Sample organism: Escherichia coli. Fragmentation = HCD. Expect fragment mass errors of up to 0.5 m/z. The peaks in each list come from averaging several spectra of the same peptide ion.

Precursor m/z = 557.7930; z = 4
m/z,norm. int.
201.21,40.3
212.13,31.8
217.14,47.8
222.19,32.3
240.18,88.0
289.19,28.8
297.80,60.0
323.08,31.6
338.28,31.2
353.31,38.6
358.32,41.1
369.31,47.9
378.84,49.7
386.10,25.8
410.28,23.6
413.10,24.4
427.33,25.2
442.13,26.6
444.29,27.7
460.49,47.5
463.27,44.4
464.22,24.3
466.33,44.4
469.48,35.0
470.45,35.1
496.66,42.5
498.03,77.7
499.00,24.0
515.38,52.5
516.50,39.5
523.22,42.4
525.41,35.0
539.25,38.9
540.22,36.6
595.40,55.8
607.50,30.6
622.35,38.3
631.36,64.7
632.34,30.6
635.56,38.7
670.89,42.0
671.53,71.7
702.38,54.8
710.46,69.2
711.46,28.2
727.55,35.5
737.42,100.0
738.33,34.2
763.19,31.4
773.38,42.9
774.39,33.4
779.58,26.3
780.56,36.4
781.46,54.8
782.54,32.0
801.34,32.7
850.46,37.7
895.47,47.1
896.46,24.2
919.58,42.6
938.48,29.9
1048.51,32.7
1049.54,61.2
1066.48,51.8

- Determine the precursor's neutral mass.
  2227.143 Da. Working: subtract the proton mass 1.00728 from the m/z, then multiply by 4.

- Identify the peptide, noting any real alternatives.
  ISHGQVDLSELGPNADELL(+6)SK
Est. probability: 99%

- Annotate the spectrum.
  201.21 b2
353.31 y3
369.31 b7++
466.33 y4
469.48 b9++
523.22 b5
525.41 y10++
595.40 y5
622.35 b6
710.46 y6
711.46 y6 isotope
737.42 b7
738.33 b7 isotope
781.46 y7
782.54 y7 isotope
850.46 b8
895.47 y8
896.46 y8 isotope
938.48 b18++
1049.54 y10
1066.48 b10

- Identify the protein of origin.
  Glutamine--fructose-6-phosphate aminotransferase [isomerizing] (glmS, P17169), residues 272 to 292.

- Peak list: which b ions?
  b2, b5, b6, b7, b8, b9, b10 and b18.

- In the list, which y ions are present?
  y3, y4, y5, y6, y7, y8 and y10.

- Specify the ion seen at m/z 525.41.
  m/z 525.41 represents y10++, namely the last 10 residues (GPNADELLSK), charge 2+.